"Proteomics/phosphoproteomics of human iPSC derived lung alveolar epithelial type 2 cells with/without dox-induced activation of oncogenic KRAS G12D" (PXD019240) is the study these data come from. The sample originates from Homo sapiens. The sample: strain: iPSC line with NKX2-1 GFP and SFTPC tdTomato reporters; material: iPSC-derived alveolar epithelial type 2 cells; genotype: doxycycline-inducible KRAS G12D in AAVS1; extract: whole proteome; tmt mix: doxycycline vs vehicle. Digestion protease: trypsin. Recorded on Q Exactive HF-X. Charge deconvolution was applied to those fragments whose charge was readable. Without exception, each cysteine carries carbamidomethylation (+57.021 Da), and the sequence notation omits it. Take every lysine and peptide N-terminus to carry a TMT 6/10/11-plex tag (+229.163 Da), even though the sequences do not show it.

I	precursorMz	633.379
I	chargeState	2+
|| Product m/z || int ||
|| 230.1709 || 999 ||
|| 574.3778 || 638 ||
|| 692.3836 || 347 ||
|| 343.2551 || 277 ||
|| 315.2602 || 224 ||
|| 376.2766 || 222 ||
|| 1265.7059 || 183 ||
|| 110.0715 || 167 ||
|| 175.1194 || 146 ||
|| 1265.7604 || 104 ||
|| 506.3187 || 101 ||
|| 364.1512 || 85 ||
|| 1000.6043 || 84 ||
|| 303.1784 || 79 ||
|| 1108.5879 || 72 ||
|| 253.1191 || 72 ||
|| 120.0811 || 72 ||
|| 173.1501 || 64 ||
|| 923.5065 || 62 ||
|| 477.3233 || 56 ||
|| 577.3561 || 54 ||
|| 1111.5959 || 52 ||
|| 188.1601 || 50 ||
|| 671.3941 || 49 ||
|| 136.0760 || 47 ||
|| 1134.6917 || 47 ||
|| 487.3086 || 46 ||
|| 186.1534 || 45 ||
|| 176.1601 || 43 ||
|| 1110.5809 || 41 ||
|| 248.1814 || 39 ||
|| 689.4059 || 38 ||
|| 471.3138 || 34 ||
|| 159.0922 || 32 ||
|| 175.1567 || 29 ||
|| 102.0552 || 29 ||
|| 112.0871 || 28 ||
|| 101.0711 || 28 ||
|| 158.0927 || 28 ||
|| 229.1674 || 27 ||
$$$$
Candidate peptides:
#1 IYADPTK: 0.99
Modifications: only the fixed ones
Molecular formula: C53[13C]8H98N10[15N]2O16
Matched intensity: 66%
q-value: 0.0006
Protein match: General transcription factor 3C polypeptide 5 (GTF3C5, Q9Y5Q8)
Protein positions: 52-58
Species: Homo sapiens
Neutral mass: 1264.743 Da
Stretches of unproven order: none
Ion assignments:
y1 376.2766
y2 477.3233
y3 574.3778
y4 689.4059
y6 923.5065
b1 343.2551
b2 506.3187
b3 577.3561
b4 692.3836
y4-H2O 671.3941
a1 315.2602
precursor 1265.7604
Imm-Y 136.0760
intact tag 230.1709